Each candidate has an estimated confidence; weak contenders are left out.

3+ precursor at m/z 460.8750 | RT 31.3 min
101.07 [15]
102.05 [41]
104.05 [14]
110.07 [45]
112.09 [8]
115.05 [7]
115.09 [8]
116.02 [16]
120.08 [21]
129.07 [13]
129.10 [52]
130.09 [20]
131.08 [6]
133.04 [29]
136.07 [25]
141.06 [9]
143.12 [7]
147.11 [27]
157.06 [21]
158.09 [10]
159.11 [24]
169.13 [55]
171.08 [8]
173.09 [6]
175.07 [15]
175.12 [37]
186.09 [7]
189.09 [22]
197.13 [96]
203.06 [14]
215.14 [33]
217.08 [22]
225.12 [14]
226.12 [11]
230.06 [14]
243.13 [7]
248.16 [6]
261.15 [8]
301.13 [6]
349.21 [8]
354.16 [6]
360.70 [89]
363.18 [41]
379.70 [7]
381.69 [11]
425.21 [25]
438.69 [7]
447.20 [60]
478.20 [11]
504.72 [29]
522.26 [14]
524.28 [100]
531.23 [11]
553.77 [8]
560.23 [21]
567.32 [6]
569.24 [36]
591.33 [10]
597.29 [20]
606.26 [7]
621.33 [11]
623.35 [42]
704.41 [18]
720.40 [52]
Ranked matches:
1. C(cam)NGQYHVFNNK - near certain, 99%
Molecular formula: C59H85N19O18S
Precursor mass error: -0.6 ppm
Share of listed intensity explained: 20%
Observed mass: 1379.603 Da
Ions assigned: 147.11 is y1, 261.15 is y2, 131.08 is y2^2, 522.26 is y4, 621.33 is y5, 379.70 is y6^2, 553.77 is y9^2, 129.10 is y1-H2O, 130.09 is y1-NH3, 133.04 is a1, 101.07 is immonium Q, 110.07 is immonium H, 120.08 is immonium F, 136.07 is immonium Y

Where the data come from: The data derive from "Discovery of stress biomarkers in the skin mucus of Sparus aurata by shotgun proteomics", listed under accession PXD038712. Species: Sparus aurata. Sample details: material: skin mucus; treatment: hypoxia. Enzymatic digestion was performed using trypsin. The instrument in this experiment was Q Exactive.